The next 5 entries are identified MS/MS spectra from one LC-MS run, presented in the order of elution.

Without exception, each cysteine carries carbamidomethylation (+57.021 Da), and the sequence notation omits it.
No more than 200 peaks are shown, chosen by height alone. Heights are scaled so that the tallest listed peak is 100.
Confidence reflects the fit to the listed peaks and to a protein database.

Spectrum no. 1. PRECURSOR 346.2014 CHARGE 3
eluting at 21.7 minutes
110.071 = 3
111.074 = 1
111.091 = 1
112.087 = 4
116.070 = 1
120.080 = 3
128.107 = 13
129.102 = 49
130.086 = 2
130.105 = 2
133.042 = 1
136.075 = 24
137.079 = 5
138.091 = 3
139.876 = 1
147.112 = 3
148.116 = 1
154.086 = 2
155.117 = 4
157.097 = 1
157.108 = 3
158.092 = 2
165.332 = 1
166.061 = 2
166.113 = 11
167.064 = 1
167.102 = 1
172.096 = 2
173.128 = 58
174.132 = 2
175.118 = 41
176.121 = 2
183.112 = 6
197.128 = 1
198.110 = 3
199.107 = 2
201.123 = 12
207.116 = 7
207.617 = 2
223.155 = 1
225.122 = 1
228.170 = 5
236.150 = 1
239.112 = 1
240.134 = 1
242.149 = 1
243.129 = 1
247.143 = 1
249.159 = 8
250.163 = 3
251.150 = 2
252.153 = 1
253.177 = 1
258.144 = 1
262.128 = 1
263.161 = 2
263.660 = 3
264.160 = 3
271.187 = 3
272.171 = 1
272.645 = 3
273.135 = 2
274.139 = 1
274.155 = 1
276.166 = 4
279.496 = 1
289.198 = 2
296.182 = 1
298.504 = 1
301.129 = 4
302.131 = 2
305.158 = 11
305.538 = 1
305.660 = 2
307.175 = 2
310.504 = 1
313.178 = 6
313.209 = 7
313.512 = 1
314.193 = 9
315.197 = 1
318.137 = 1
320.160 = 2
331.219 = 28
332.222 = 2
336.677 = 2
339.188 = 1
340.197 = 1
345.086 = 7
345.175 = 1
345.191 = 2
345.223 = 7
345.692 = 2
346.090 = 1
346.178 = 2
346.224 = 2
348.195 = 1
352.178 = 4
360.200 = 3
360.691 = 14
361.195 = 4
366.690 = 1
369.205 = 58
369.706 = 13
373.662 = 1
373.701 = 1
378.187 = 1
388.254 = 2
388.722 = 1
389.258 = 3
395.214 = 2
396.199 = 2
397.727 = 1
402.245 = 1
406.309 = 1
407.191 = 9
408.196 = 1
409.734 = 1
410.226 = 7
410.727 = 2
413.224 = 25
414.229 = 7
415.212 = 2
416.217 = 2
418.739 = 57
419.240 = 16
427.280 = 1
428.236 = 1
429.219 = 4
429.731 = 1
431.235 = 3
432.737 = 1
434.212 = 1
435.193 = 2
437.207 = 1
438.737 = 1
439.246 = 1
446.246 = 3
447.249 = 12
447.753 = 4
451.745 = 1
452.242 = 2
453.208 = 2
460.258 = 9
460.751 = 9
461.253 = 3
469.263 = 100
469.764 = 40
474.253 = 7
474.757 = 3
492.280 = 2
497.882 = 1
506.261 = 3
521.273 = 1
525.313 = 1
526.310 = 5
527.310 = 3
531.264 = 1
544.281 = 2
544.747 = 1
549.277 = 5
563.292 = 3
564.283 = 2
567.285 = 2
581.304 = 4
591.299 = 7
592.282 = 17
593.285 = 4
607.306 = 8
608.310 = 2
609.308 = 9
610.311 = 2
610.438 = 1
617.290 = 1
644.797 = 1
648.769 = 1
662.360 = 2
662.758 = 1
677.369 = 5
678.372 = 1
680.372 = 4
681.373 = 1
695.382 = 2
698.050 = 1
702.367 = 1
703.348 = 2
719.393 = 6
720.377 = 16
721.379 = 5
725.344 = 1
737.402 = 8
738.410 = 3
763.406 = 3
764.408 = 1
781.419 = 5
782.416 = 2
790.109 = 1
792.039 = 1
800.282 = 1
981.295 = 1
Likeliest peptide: VTVKYDRR
Estimated probability: 0.99
PTMs: none
Calculated monoisotopic mass: 1035.5825 Da
Share of listed intensity explained: 64%
Protein: Protein phosphatase 1 regulatory subunit 14A (PPP1R14A, Q96A00)
Species: Homo sapiens
Order not fixed by the main ion series: none
What each peak is:
ion	m/z
imm(R-NH3)	112.09
imm(Y)	136.08
imm(Y)+i	137.08
y1-H2O	157.11
y1-NH3	158.09
y2²⁺	166.11
a2	173.13
a2+i	174.13
y1	175.12
y1+i	176.12
b2-H2O	183.11
b2	201.12
internal-VK	228.17
y6³⁺	279.50
y4²⁺	305.16
y4²⁺+i	305.66
y7³⁺	313.18
y2-H2O	313.21
y7³⁺+i	313.51
y2-NH3	314.19
y2-NH3+i	315.20
y2	331.22
y2+i	332.22
precursor-H2O³⁺	340.20
y5-H2O²⁺	360.20
y5-NH3²⁺	360.69
y5-NH3²⁺+i	361.20
y5²⁺	369.21
y5²⁺+i	369.71
internal-KYD	407.19
internal-KYD+i	408.20
y6-H2O²⁺	409.73
y6-NH3²⁺	410.23
y6-NH3²⁺+i	410.73
y6²⁺	418.74
y6²⁺+i	419.24
y3-H2O	428.24
y3-NH3	429.22
y3	446.25
y7-H2O²⁺	460.26
y7-NH3²⁺	460.75
y7-NH3²⁺+i	461.25
y7²⁺	469.26
y7²⁺+i	469.76
internal-TVKY	492.28
internal-VKYD	506.26
internal-KYDR	563.29
y4-H2O	591.30
y4-NH3	592.28
y4-NH3+i	593.29
y4	609.31
y4+i	610.31
y5-H2O	719.39
y5-NH3	720.38
y5-NH3+i	721.38
y5	737.40
y5+i	738.41

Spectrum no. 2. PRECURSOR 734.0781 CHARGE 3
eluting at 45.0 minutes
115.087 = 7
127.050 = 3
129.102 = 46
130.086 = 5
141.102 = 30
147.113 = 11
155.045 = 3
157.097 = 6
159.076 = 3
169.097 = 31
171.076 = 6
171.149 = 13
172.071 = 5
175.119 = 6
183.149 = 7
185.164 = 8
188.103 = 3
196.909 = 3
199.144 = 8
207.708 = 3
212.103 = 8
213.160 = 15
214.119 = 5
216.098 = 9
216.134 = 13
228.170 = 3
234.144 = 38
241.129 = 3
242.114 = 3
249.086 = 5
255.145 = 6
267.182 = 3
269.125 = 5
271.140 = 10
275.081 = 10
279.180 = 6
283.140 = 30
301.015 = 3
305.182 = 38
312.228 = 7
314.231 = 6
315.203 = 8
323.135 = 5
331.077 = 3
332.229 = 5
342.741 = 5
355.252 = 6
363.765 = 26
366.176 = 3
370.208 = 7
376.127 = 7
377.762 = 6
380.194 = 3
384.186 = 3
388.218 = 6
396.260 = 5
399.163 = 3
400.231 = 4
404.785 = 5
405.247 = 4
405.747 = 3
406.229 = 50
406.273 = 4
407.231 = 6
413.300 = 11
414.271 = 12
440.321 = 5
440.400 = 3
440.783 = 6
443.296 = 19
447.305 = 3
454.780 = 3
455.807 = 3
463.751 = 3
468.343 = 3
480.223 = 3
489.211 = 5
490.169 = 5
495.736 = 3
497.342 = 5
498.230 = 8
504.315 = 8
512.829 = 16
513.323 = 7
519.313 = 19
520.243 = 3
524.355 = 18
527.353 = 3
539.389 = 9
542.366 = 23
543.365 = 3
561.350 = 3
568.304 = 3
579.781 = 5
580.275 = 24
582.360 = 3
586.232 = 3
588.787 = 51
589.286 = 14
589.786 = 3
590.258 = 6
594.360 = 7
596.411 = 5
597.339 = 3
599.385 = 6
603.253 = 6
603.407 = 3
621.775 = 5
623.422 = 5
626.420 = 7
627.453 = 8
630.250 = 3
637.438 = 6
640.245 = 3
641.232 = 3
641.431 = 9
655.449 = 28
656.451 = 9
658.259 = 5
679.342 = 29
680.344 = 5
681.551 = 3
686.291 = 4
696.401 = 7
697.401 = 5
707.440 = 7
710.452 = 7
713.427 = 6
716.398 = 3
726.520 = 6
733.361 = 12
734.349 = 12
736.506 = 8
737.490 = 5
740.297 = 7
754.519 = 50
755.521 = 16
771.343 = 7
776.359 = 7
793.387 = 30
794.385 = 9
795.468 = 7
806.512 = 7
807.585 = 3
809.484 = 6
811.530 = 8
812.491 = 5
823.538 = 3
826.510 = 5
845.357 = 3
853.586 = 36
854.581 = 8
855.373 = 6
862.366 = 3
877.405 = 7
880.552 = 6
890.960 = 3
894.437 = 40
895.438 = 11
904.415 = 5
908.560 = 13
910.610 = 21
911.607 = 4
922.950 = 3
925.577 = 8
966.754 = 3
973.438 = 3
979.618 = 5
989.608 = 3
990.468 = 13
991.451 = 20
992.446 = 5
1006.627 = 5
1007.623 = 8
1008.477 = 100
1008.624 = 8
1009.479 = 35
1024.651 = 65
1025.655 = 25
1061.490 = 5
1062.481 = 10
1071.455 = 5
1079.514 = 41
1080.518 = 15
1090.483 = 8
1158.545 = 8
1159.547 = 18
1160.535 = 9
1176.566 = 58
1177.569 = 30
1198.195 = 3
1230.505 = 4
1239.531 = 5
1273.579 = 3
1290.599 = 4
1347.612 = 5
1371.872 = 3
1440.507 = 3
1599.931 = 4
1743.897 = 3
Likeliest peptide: KSVKVIVVGNPANTNCLTASK
Estimated probability: 0.99
PTMs: only the fixed ones
Calculated monoisotopic mass: 2199.2045 Da
Share of listed intensity explained: 73%
Protein: Malate dehydrogenase, cytoplasmic (MDH1, P40925)
Species: Homo sapiens
Order not fixed by the main ion series: K1-S2
What each peak is:
ion	m/z
y1-H2O	129.10
y1-NH3	130.09
internal-PA-CO	141.10
y1	147.11
internal-VG	157.10
internal-AS	159.08
internal-PA	169.10
internal-VV-CO	171.15
internal-GN	172.07
internal-VI-CO	185.16
internal-NT-CO	188.10
internal-VV	199.14
internal-NP	212.10
internal-VI	213.16
internal-NT	216.10
b2	216.13
internal-VK	228.17
y2	234.14
internal-GNP	269.13
internal-VGN	271.14
internal-NC	275.08
internal-NPA	283.14
y3	305.18
internal-VIV	312.23
b3	315.20
internal-VVGN	370.21
internal-TNC	376.13
b7²⁺	377.76
internal-PANT	384.19
y4-H2O	388.22
y4	406.23
y4+i	407.23
internal-SVKV	414.27
internal-VKVI	440.32
b4	443.30
b9²⁺	455.81
internal-TNCL	489.21
internal-NTNC	490.17
y9-H2O²⁺	495.74
internal-PANTN	498.23
b10-NH3²⁺	504.32
b10²⁺	512.83
y5	519.31
b5-H2O	524.36
b5	542.37
b5+i	543.37
b11²⁺	561.35
y11-H2O²⁺	579.78
y11-NH3²⁺	580.28
y11²⁺	588.79
y11²⁺+i	589.29
y11²⁺+2i	589.79
a6	627.45
b6-H2O	637.44
b6	655.45
b6+i	656.45
internal-PANTNC	658.26
y6	679.34
y6+i	680.34
a7	726.52
b7-H2O	736.51
b7-NH3	737.49
b7	754.52
b7+i	755.52
y7-NH3	776.36
y7	793.39
y7+i	794.39
b8	853.59
b8+i	854.58
y8-NH3	877.41
y8	894.44
y8+i	895.44
b9	910.61
b9+i	911.61
y9-H2O	990.47
y9-NH3	991.45
y9-NH3+i	992.45
b10-NH3	1007.62
y9	1008.48
b10-NH3+i	1008.62
y9+i	1009.48
b10	1024.65
b10+i	1025.66
y10-NH3	1062.48
y10	1079.51
y10+i	1080.52
y11-H2O	1158.55
y11-NH3	1159.55
y11	1176.57
y11+i	1177.57
y12-NH3	1273.58
y12	1290.60

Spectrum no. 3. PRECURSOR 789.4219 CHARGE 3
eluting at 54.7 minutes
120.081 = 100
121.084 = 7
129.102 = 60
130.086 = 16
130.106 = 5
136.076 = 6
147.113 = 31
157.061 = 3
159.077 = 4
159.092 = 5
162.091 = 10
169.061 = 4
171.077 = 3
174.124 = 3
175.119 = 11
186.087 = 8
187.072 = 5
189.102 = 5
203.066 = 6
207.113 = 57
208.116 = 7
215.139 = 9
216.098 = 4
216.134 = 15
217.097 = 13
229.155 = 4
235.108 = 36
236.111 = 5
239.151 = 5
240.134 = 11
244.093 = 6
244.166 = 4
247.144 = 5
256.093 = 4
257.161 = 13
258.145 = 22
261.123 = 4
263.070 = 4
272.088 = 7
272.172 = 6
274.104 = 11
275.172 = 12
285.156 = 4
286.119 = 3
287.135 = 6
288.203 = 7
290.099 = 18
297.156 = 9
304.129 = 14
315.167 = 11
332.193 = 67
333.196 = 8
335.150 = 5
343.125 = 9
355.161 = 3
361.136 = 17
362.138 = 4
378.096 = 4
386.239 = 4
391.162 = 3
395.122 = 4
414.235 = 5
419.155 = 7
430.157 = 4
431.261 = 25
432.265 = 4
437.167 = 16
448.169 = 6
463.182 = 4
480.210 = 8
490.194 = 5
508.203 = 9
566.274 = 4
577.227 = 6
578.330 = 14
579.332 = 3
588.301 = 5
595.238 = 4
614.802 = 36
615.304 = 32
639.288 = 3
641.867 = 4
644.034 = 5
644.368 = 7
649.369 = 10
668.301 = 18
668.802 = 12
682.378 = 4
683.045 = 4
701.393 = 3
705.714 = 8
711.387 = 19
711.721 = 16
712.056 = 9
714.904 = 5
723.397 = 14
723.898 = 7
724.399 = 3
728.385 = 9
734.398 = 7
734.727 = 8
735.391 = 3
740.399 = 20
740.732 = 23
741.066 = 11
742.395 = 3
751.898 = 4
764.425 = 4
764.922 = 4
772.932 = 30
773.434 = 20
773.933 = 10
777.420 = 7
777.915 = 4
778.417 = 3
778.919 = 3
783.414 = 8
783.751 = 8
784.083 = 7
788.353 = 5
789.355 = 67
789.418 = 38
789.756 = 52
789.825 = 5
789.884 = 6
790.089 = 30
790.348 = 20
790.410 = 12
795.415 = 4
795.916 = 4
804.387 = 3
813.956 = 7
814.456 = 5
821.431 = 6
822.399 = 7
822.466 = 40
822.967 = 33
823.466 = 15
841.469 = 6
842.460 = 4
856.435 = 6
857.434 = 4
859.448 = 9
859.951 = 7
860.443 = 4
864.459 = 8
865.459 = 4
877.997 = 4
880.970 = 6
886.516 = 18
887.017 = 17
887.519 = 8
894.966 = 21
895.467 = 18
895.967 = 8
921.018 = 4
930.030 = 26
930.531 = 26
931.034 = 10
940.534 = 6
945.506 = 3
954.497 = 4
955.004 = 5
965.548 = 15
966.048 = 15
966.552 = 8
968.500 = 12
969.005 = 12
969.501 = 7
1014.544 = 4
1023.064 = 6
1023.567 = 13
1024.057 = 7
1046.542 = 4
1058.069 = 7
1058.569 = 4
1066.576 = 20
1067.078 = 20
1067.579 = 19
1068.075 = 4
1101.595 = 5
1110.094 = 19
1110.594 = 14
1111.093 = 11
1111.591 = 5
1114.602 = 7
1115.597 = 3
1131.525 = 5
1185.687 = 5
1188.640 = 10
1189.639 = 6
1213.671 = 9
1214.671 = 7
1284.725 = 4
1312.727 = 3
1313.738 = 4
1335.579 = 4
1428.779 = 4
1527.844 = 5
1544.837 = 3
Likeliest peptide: FSSDASKVVTRGPGLSQAFVGQK
Estimated probability: 0.99
PTMs: none
Calculated monoisotopic mass: 2365.2390 Da
Share of listed intensity explained: 73%
Protein: Filamin-C (FLNC, Q14315)
Species: Homo sapiens
Order not fixed by the main ion series: T10-R11, G12-L15
What each peak is:
ion	m/z
imm(F)	120.08
imm(F)+i	121.08
y1-H2O	129.10
y1-NH3	130.09
y1-H2O+i	130.11
y1	147.11
internal-AS	159.08
internal-GQ	186.09
internal-DA	187.07
internal-SD	203.07
a2	207.11
a2+i	208.12
internal-SQ	216.10
y4²⁺	216.13
b2-H2O	217.10
b2	235.11
b2+i	236.11
internal-FV	247.14
internal-SDA-H2O	256.09
y2-H2O	257.16
y2-NH3	258.15
internal-SSD-H2O	272.09
internal-SDA	274.10
y2	275.17
internal-VGQ	285.16
internal-SQA	287.14
internal-SSD	290.10
b3-H2O	304.13
y3-NH3	315.17
y3	332.19
y3+i	333.20
internal-SSDA	361.14
internal-SSDA+i	362.14
internal-ASKV	386.24
y4-NH3	414.24
b4-H2O	419.16
y4	431.26
y4+i	432.27
b4	437.17
a5	480.21
b5-H2O	490.19
b5	508.20
b6-H2O	577.23
y5	578.33
y5+i	579.33
b6	595.24
y6	649.37
y20³⁺	682.38
y21³⁺	711.39
y21³⁺+i	711.72
y21³⁺+2i	712.06
y14²⁺	723.40
y14²⁺+i	723.90
y14²⁺+2i	724.40
y22³⁺	740.40
y22³⁺+i	740.73
y22³⁺+2i	741.07
b15²⁺	751.90
y15-NH3²⁺	764.43
y15-NH3²⁺+i	764.92
y15²⁺	772.93
y15²⁺+i	773.43
y15²⁺+2i	773.93
y7	777.42
y7+i	778.42
precursor-H2O³⁺	783.41
precursor-H2O³⁺+i	783.75
precursor-H2O³⁺+2i	784.08
precursor³⁺	789.42
precursor³⁺+i	789.76
precursor³⁺+2i	790.09
b16²⁺	795.42
b16²⁺+i	795.92
b8-H2O	804.39
y16-NH3²⁺	813.96
y16-NH3²⁺+i	814.46
b8	822.40
y16²⁺	822.47
y16²⁺+i	822.97
y16²⁺+2i	823.47
b17²⁺	859.45
b17²⁺+i	859.95
y8	864.46
y8+i	865.46
y17-NH3²⁺	878.00
y17²⁺	886.52
y17²⁺+i	887.02
y17²⁺+2i	887.52
b18²⁺	894.97
b18²⁺+i	895.47
b18²⁺+2i	895.97
y18-H2O²⁺	921.02
y18²⁺	930.03
y18²⁺+i	930.53
y18²⁺+2i	931.03
y19²⁺	965.55
y19²⁺+i	966.05
y19²⁺+2i	966.55
b19²⁺	968.50
b19²⁺+i	969.01
b19²⁺+2i	969.50
y20-NH3²⁺	1014.54
y20²⁺	1023.06
y20²⁺+i	1023.57
b21²⁺	1046.54
y21-NH3²⁺	1058.07
y21-NH3²⁺+i	1058.57
y21²⁺	1066.58
y21²⁺+i	1067.08
y21²⁺+2i	1067.58
y21²⁺+3i	1068.08
y22²⁺	1110.09
y22²⁺+i	1110.59
y22²⁺+2i	1111.09
y22²⁺+3i	1111.59
y12	1188.64
y12+i	1189.64

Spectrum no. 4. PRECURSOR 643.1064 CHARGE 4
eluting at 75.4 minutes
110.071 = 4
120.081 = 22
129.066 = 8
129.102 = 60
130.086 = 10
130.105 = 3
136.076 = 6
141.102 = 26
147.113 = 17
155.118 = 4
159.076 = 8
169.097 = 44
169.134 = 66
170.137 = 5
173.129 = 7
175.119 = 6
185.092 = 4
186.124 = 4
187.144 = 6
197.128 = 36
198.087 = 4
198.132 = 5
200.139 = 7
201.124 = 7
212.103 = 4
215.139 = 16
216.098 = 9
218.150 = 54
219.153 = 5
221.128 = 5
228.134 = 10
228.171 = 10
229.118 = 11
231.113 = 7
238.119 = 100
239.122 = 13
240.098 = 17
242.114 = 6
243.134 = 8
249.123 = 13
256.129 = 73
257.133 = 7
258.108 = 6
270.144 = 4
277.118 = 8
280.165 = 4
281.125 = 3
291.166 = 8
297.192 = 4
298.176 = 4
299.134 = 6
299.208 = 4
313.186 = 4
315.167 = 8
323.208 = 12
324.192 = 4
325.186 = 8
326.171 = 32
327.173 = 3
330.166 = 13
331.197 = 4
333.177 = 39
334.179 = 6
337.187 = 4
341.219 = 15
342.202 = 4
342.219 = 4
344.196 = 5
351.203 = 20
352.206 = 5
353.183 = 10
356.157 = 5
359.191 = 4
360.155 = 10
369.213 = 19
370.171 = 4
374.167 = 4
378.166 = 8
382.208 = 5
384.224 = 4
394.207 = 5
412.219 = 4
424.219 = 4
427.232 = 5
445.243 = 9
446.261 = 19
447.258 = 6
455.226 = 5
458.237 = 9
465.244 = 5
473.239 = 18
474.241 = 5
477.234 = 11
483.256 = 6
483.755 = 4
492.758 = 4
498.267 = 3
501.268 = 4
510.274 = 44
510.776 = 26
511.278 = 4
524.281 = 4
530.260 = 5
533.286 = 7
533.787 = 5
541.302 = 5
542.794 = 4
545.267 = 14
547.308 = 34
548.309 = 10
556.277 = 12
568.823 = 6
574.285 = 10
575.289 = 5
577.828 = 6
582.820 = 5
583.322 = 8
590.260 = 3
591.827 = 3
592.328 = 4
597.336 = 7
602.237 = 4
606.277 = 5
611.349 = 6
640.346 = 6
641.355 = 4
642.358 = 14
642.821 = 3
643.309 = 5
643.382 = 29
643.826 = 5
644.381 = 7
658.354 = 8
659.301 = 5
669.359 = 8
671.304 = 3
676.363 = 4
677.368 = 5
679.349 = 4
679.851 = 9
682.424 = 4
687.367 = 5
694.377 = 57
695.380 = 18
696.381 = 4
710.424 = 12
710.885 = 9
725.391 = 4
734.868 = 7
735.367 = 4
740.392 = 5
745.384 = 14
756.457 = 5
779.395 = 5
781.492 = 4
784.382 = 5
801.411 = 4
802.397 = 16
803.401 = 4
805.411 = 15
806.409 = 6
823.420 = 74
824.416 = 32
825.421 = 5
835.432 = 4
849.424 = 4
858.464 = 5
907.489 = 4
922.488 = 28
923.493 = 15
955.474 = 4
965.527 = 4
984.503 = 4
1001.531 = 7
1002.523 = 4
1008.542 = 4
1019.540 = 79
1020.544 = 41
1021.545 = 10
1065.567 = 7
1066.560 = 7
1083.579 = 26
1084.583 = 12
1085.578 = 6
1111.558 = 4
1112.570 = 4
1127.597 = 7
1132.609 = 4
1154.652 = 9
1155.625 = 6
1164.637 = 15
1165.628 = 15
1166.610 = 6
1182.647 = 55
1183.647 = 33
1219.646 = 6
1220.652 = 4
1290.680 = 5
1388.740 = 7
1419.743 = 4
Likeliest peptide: VKASGPGLNTTGVPASLPVEFTIDAK
Estimated probability: 0.99
PTMs: none
Calculated monoisotopic mass: 2568.3799 Da
Share of listed intensity explained: 73%
Protein: Filamin-A (FLNA, P21333)
Species: Homo sapiens
Order not fixed by the main ion series: V1-K2, S4-G7, N9-G12, P14-A15, S16-L17
What each peak is:
ion	m/z
imm(F)	120.08
y1-H2O	129.10
y1-NH3	130.09
y1-H2O+i	130.11
b3-H2O²⁺	141.10
y1	147.11
internal-AS	159.08
internal-PA	169.10
internal-VP-CO	169.13
internal-VP-CO+i	170.14
internal-TI-CO	187.14
internal-VP	197.13
internal-NT-H2O	198.09
internal-VP+i	198.13
y2-H2O	200.14
y2-NH3	201.12
internal-GPG	212.10
internal-TI	215.14
internal-NT	216.10
y2	218.15
y2+i	219.15
internal-FT-CO	221.13
internal-LN	228.13
b2	228.17
internal-VE	229.12
internal-FT-H2O	231.11
internal-PAS-H2O	238.12
internal-PAS-H2O+i	239.12
internal-SGP	242.11
internal-FT	249.12
internal-PAS	256.13
internal-PAS+i	257.13
internal-EF	277.12
internal-SLP-H2O	280.17
internal-SLP	298.18
internal-SGPG	299.13
b3	299.21
y3-H2O	315.17
internal-GPGL	325.19
internal-PVE	326.17
internal-PVE+i	327.17
internal-TID	330.17
y3	333.18
y3+i	334.18
internal-KASG	344.20
internal-TTGV	359.19
internal-EFT-H2O	360.16
b4-NH3	369.21
internal-NTTG	374.17
internal-EFT	378.17
internal-PGLN	382.21
y4	446.26
internal-PVEF	473.24
internal-PVEF+i	474.24
internal-VEFT	477.23
internal-PGLNT	483.26
y9-H2O²⁺	501.27
y9²⁺	510.27
y9²⁺+i	510.78
y9²⁺+2i	511.28
b12-H2O²⁺	533.29
b12-H2O²⁺+i	533.79
y5	547.31
y5+i	548.31
internal-PVEFT	574.29
internal-PVEFT+i	575.29
b13-H2O²⁺	582.82
b13²⁺	591.83
b13²⁺+i	592.33
b7	597.34
y6-H2O	676.36
a8	682.42
internal-PVEFTI	687.37
y6	694.38
y6+i	695.38
y6+2i	696.38
b8	710.42
y7-H2O	805.41
y7-H2O+i	806.41
y7	823.42
y7+i	824.42
y7+2i	825.42
y8	922.49
y8+i	923.49
y9-H2O	1001.53
b11-H2O	1008.54
y9	1019.54
y9+i	1020.54
y9+2i	1021.55
b12-H2O	1065.57
b12	1083.58
b12+i	1084.58
b12+2i	1085.58
a13	1154.65
b13-H2O	1164.64
b13	1182.65
b13+i	1183.65
y11	1219.65
y11+i	1220.65

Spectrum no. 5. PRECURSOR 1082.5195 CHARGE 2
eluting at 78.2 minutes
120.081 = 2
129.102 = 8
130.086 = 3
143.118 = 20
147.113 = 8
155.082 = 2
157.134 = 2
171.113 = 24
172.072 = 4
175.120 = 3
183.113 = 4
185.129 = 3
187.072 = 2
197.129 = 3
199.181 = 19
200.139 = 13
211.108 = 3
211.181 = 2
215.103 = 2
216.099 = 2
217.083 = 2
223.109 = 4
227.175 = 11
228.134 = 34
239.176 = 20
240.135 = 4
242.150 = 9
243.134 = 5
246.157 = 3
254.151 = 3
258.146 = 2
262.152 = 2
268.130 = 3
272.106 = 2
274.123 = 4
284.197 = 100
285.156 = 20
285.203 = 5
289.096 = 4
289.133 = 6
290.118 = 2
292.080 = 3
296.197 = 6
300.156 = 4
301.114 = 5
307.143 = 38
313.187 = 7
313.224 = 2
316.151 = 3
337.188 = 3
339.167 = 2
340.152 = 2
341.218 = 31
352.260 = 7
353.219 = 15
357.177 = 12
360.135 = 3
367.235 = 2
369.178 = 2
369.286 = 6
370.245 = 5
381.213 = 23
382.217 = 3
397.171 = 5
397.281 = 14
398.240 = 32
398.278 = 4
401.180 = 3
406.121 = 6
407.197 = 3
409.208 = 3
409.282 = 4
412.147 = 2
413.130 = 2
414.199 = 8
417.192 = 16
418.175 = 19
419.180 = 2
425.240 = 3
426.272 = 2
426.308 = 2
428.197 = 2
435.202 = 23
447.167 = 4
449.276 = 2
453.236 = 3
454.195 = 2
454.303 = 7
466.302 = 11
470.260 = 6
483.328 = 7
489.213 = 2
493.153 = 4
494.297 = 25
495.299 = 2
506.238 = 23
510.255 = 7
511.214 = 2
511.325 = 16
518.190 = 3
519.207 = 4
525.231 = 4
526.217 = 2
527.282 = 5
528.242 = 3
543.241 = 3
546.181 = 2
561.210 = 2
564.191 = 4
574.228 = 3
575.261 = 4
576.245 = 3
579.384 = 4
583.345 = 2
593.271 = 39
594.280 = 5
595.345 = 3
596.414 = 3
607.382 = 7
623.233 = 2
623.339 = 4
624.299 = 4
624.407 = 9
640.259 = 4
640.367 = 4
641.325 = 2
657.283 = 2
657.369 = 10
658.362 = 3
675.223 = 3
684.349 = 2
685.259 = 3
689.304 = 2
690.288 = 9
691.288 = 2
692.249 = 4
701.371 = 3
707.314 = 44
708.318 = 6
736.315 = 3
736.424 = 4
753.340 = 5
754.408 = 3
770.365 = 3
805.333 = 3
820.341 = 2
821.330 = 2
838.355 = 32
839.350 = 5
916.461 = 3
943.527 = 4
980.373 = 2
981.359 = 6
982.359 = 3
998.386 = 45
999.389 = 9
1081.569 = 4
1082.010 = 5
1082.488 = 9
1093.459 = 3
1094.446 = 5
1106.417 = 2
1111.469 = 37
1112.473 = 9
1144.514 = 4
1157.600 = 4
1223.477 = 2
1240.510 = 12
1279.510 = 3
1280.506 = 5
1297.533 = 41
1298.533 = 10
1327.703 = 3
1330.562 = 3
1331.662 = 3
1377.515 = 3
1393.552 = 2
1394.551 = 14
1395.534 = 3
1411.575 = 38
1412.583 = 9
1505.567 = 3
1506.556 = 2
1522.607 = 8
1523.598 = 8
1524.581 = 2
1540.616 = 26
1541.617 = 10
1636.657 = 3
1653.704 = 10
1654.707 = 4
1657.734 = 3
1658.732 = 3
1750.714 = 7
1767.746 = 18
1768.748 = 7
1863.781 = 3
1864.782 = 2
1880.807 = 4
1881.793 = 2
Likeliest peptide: GIIINLENGELCMNSAQCK
Estimated probability: 0.99
PTMs: only the fixed ones
Calculated monoisotopic mass: 2163.0122 Da
Share of listed intensity explained: 70%
Protein: Colipase (CLPS, P04118)
Species: Homo sapiens
Order not fixed by the main ion series: G1-I2
What each peak is:
ion	m/z
y1-H2O	129.10
y1-NH3	130.09
a2	143.12
y1	147.11
b2	171.11
internal-NG	172.07
internal-GE	187.07
internal-II-CO	199.18
internal-IN-CO	200.14
internal-II	227.18
internal-IN	228.13
internal-LE	243.13
internal-LC	274.12
b3	284.20
b3+i	285.20
internal-QC	289.10
y2-H2O	289.13
y2-NH3	290.12
internal-CM	292.08
internal-GEL	300.16
internal-ENG	301.11
y2	307.14
internal-NLE-H2O	339.17
internal-IIN	341.22
internal-NLE	357.18
internal-AQC	360.14
a4	369.29
b4	397.28
internal-NSAQ	401.18
internal-CMN	406.12
internal-LENG	414.20
y3-H2O	417.19
y3-NH3	418.18
y3-NH3+i	419.18
y3	435.20
internal-SAQC	447.17
internal-IIIN	454.30
internal-INLE	470.26
a5	483.33
y4-NH3	489.21
internal-CMNS	493.15
b5-NH3	494.30
b5-NH3+i	495.30
y4	506.24
b5	511.33
internal-LCMN	519.21
y5-H2O	575.26
y5-NH3	576.25
y5	593.27
y5+i	594.28
a6	596.41
b6-NH3	607.38
b6	624.41
y11-H2O²⁺	640.26
y6-H2O	689.30
y6-NH3	690.29
y6-NH3+i	691.29
y6	707.31
y6+i	708.32
b7-NH3	736.42
y7-H2O	820.34
y7-NH3	821.33
y7	838.36
y8-H2O	980.37
y8-NH3	981.36
y8-NH3+i	982.36
y8	998.39
y8+i	999.39
y9-H2O	1093.46
y9-NH3	1094.45
y9	1111.47
y9+i	1112.47
y10-NH3	1223.48
y10	1240.51
y11-NH3	1280.51
y11	1297.53
y11+i	1298.53
y12-NH3	1394.55
y12	1411.58
y12+i	1412.58
y13-H2O	1522.61
y13-NH3	1523.60
y13	1540.62
y13+i	1541.62
y14	1653.70
y14+i	1654.71
y15-NH3	1750.71
y15	1767.75
y15+i	1768.75

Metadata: Derived from Homo sapiens. Proteolysis was carried out with trypsin. For these spectra the fragmentation method was HCD.